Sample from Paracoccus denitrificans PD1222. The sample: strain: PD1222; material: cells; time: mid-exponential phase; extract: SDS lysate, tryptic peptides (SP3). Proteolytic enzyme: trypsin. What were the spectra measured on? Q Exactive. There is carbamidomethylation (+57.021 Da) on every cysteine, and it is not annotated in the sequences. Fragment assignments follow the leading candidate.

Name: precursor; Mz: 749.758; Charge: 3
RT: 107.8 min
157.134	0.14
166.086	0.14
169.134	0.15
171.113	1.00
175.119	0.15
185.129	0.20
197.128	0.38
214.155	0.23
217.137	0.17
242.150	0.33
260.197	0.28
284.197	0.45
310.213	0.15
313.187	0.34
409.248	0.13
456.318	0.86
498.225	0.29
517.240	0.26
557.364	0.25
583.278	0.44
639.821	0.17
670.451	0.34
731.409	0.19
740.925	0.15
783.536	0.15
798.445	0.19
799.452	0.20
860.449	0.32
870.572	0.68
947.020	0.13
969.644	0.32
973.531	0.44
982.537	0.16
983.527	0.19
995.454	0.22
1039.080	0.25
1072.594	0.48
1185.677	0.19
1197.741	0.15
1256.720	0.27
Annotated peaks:
260.20: y2 +IK
456.32: y4 +PV
557.36: y5 +T
670.45: y6 +L
783.54: y7 +L
870.57: y8 +S
969.64: y9 +V
1197.74: y11 +DL
947.02: y17^2+
982.54: y18^2+ +A
1039.08: y19^2+ +L
171.11: b2 +AV
284.20: b3 +L
583.28: b11^2+
639.82: b12^2+ +L
973.53: y18-H2O^2+
157.13: int. LA-CO
169.13: int. PV-CO
185.13: int. LA
197.13: int. PV
310.21: int. PVI
Putative peptide: AVLADDKEAHDLVSLLTPVIK
Assignment confidence: secure, 99%
Mods: none | Molecular formula: C101H171N25O32 | Theoretical neutral mass: 2246.2522 Da | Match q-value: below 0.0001 | Organism: Paracoccus denitrificans | Measured neutral mass: 2246.252 Da | Stretches of unproven order: A1-V2, D5-H10, P18-V19, I20-K21